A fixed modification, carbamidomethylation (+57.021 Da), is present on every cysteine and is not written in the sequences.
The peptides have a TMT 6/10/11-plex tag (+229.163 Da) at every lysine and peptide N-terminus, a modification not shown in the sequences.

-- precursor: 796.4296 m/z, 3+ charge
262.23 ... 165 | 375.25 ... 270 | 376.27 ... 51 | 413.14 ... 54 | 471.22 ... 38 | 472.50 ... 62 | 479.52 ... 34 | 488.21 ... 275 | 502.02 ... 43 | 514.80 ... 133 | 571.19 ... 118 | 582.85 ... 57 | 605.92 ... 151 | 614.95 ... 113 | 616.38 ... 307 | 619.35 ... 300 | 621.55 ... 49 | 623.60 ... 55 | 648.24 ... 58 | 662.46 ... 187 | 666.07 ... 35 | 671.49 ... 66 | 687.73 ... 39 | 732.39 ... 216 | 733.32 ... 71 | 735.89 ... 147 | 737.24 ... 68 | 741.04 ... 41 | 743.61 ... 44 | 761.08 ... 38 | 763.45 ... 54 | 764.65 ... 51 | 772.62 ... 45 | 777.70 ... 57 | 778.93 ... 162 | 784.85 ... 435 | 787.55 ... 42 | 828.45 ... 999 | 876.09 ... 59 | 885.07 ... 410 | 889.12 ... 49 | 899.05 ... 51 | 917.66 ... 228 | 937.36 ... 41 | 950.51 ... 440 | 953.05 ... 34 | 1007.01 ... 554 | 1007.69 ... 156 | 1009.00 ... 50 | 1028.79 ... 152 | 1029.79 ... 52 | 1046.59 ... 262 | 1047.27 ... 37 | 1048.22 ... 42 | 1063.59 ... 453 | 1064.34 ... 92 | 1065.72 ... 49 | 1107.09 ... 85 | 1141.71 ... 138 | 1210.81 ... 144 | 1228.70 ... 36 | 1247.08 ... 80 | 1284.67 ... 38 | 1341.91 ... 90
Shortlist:
1. SEGLPADELSIENAIMILSR - high
Modifications: only the fixed ones | Precursor error: +2.2 ppm | Share of listed intensity explained: 70% | Cleavages seen: 11 of 19 | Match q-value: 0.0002 | Protein match: Cytoplasmic dynein 2 heavy chain 1 (PAPYR_7166, A0ABQ8UF30) | Residues the ladder does not order: S1-L4, P5-L9, N13-A14
Fragment ions:
- b_14²⁺, 828.45
- b_17²⁺, 1007.01
- b_18²⁺, 1063.59
- b_16²⁺, 950.51
- b_15²⁺, 885.07
- b_4, 616.38
- y_5, 619.35
- y_4, 488.21
- y_3, 375.25
- y_9, 1046.59
- y_8, 917.66
- y_6, 732.39
- b_11-H2O²⁺, 662.46
- y_2, 262.23
- b_8 or y_9-H2O, 1028.79
- b_10-H2O²⁺, 605.92
- b_12²⁺ or y_13-H2O²⁺, 735.89
- b_9, 1141.71
- b_8²⁺ or y_9-H2O²⁺, 514.80
- b_10²⁺ or y_11-H2O²⁺, 614.95
- b_11, 1341.91
- b_19²⁺, 1107.09
- y_6+i, 733.32
- b_15-H2O²⁺, 876.09
- y_3+i, 376.27
- b_10, 1228.70

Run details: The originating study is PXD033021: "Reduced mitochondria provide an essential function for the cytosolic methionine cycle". The sample was obtained from Paratrimastix pyriformis. Recorded for this sample: material: cells; tmt channels: differential centrifugation subcellular fractions (LOPIT). Peptides were generated by digestion with trypsin. Measured on Orbitrap Fusion (CID). Fragment masses are of low resolution, good to about 0.5 m/z.